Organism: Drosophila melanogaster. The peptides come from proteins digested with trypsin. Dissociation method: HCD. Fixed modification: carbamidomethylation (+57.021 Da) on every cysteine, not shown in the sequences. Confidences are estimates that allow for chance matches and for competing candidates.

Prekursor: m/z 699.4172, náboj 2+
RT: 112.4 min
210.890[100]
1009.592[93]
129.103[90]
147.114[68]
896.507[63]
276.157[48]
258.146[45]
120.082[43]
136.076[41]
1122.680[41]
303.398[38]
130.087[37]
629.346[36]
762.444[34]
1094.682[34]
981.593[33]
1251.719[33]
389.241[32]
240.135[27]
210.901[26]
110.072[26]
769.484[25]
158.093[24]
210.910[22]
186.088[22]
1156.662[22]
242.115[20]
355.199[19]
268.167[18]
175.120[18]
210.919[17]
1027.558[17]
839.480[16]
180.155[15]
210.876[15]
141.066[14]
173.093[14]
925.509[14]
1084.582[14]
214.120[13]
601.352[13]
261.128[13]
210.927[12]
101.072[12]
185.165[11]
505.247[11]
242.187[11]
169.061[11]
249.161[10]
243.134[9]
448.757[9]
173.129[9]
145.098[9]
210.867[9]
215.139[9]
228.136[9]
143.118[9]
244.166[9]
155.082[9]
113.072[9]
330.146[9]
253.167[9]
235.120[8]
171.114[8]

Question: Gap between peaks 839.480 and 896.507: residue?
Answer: For a gap of 57.027, the match is glycine (G), with residue mass 57.021.

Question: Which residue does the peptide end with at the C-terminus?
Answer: It is lysine (K).

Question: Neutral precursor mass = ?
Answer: 1396.820 Da; that is (m/z − 1.00728) times 2.

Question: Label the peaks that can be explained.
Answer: 129.10 = y1-18, 130.09 = y1-17, 147.11 = y1, 253.17 = b2-17, 258.15 = y2-18, 268.17 = int. PLG, 276.16 = y2, 389.24 = y3, 448.76 = b8^2, 601.35 = a5, 629.35 = b5, 769.48 = y7, 839.48 = b7, 896.51 = b8, 981.59 = y9-18, 1009.59 = b9, 1094.68 = a10, 1122.68 = b10, 1251.72 = b11

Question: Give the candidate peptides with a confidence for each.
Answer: IREMVPLGLIEK (0.99)